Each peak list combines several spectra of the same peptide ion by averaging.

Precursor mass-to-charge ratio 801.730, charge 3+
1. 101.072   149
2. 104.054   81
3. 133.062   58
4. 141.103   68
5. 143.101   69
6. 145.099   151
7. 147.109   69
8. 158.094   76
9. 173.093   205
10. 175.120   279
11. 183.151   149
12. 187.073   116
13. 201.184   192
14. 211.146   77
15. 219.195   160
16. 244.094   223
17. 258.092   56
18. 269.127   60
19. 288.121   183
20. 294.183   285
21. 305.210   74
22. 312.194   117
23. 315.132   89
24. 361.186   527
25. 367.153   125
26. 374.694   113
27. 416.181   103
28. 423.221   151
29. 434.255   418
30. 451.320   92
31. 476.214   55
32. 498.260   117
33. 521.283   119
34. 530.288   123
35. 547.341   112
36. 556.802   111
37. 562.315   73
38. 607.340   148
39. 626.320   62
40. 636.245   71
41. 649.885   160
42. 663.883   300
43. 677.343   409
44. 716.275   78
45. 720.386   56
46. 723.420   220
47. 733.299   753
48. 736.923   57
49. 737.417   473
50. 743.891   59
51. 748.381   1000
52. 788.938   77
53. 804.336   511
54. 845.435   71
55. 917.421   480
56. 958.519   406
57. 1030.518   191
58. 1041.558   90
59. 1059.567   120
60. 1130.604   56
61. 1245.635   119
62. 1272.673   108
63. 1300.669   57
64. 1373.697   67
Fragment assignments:
175.12  y1
361.19  y3
476.21  y4
636.25  y5
733.30  y6
367.15  y6²⁺
804.34  y7
917.42  y8
1030.52  y9
434.26  b1
562.32  b2
677.34  b3
748.38  b4
845.44  b5
958.52  b6
1059.57  b7
1130.60  b8
1245.64  b9
1373.70  b10
158.09  y1-NH3
716.28  y6-NH3
1041.56  b7-H2O
720.39  a4
145.10  int TA-CO
173.09  int TA
183.15  int PI-CO
187.07  int DA
211.15  int PI
244.09  int QD
258.09  int PC[Carbamidomethyl]
288.12  int TAD
294.18  int PIT-H2O
312.19  int PIT
315.13  int QDA
416.18  int TADQ
498.26  int PITAD
626.32  int PITADQ
101.07  imm(Q)
305.21  whole tag
Candidate: [iTRAQ8plex]-EQDAPITADQLLAPC[Carbamidomethyl]DGER
Estimated confidence: near certain, 99%
Alternatives: none in contention
Modifications: an iTRAQ 8-plex tag on the N-terminus and carbamidomethylation on C15
Share of listed intensity explained: 72%
Bonds covered: 17 of 18
Source protein: Malate synthase A (aceB, P08997)
Location: 395-413
Organism: Escherichia coli
Residues whose order the peaks leave open: G17-E18

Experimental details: The sample originates from Escherichia coli. Fragmentation was done with HCD.